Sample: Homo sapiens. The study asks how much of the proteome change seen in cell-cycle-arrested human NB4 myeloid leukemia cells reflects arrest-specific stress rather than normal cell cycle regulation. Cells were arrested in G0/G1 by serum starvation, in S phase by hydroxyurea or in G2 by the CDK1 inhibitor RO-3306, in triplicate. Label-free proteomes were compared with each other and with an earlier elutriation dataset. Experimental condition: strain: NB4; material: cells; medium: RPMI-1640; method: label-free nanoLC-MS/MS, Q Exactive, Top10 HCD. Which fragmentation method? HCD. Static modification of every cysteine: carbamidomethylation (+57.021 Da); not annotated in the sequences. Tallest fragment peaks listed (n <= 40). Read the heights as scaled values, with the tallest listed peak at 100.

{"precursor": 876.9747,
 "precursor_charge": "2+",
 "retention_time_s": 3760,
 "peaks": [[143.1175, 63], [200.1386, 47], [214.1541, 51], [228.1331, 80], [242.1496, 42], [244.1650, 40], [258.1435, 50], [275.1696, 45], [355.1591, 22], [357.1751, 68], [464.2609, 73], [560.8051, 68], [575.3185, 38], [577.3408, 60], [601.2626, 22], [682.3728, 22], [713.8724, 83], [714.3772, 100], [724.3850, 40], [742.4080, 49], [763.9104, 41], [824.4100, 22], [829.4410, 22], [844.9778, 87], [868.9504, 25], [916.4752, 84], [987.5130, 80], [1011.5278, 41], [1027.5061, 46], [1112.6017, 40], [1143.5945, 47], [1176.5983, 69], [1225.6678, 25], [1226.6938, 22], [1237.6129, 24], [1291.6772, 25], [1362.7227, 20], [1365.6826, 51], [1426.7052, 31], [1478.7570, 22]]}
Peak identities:
y2 275.1696
y6 742.4080
y7 829.4410
y8 916.4752
y10 1176.5983
y12^2+ 713.8724
b2 228.1331
b4 464.2609
b5 577.3408
b6 724.3850
b9 1011.5278
b11 1237.6129
b12 1365.6826
b13 1478.7570
y2-17 258.1435
a2 200.1386
int. QI-28 214.1541
int. QI 242.1496
int. PEQ 355.1591
y12^2+ 13C 714.3772
Ranked matches: {"NIVHLM[Oxidation]LSSPEQIQK": "90%"}
Theoretical neutral mass: 1751.9240 Da
Precursor error: +6.2 ppm
Share of listed intensity explained: 56%
Protein match: Exportin-2 (CSE1L, P55060)